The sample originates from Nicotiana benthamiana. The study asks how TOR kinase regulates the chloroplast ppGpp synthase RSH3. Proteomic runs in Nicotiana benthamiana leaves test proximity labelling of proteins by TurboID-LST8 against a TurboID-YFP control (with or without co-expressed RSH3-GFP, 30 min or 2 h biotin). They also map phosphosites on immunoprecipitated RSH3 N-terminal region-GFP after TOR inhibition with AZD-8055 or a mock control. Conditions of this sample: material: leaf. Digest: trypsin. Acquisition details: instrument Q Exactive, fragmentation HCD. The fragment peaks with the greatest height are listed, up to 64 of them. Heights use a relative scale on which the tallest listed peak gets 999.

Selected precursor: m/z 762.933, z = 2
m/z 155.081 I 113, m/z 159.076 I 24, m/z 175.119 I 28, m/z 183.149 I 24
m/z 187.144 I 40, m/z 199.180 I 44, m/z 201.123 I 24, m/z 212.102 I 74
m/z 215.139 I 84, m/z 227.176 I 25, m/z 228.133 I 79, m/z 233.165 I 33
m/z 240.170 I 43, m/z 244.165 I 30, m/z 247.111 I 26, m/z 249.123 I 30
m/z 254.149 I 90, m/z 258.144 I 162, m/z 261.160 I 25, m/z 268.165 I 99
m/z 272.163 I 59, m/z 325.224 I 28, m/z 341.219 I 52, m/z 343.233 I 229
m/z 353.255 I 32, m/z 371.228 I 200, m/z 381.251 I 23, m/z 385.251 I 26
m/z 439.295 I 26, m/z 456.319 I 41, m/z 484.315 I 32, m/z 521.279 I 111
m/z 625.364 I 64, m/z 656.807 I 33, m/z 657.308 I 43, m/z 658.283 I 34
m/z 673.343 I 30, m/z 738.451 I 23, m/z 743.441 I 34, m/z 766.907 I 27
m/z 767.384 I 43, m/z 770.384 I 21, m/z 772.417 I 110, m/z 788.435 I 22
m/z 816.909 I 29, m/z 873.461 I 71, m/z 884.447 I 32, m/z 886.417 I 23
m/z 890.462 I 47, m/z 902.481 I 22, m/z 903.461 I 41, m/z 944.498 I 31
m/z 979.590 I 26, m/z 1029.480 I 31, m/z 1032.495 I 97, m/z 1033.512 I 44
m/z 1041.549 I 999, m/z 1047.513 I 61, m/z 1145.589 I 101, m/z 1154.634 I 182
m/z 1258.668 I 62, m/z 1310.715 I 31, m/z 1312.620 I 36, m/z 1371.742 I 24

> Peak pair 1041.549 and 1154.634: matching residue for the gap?
That is a gap of 113.085, so it matches leucine or isoleucine (L/I) (residue mass 113.084).

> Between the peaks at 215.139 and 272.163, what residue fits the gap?
The peaks are 57.024 apart, matching glycine (G) with residue mass 57.021.

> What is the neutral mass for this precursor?
A neutral mass of 1523.851 Da follows from (m/z − 1.00728) × 2.

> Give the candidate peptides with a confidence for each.
LTGVIPASIC(cam)QLPR (99%)

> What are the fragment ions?
175.119 is y1, 673.343 is y5, 873.461 is y7, 944.498 is y8, 1041.549 is y9, 521.279 is y9 2+, 1154.634 is y10, 1310.715 is y12, 215.139 is b2, 272.163 is b3, 371.228 is b4, 484.315 is b5, 254.149 is b3-H2O, 187.144 is a2, 244.165 is a3, 343.233 is a4, 456.319 is a5, 159.076 is int. TG, 201.123 is int. SI, 258.144 is int. TGV
Likely co-fragmented peptide: GPILLEDYHLVEK (2+), giving 155.081 is b2, 268.165 is b3, 381.251 is b4, 625.364 is y5, 788.435 is y6, 903.461 is y7, 1032.495 is y8, 1145.589 is y9, 1258.668 is y10, 1371.742 is y11